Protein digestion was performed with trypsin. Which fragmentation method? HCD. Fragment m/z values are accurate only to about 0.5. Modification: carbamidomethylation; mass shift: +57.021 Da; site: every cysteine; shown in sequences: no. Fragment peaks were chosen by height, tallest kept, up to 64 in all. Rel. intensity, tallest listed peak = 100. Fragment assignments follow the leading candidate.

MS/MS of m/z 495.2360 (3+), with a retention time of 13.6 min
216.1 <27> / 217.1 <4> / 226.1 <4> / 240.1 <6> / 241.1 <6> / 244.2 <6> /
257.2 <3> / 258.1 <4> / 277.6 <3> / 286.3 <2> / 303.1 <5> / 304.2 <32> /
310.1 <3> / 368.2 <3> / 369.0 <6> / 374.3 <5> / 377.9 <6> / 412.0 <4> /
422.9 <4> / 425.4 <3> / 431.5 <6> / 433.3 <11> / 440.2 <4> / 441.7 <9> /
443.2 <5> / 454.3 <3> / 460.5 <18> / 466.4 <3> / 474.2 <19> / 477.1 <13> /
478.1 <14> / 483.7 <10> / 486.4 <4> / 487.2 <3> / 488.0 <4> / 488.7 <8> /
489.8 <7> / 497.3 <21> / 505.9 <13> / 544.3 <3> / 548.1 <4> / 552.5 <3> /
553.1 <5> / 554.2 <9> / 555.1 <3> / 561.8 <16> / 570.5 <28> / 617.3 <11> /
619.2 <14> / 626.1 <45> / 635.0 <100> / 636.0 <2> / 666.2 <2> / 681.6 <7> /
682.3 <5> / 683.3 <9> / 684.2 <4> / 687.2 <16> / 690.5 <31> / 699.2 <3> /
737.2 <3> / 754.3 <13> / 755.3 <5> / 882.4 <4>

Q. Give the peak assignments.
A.
* 303.1 = y2
* 440.2 = y3
* 554.2 = y4
* 683.3 = y5
* 754.3 = y6
* 882.4 = y7
* 441.7 = y7++
* 505.9 = y8++
* 570.5 = y9++
* 635.0 = y10++
* 216.1 = b2
* 474.2 = b4
* 555.1 = y4 M+1
* 684.2 = y5 M+1
* 755.3 = y6 M+1

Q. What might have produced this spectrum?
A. {"SQEEQQAENHRK": 0.99}

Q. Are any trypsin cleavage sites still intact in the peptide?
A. The peptide has 1, after R11.

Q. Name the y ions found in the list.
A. y2, y3, y4, y5, y6, y7, y8, y9 and y10.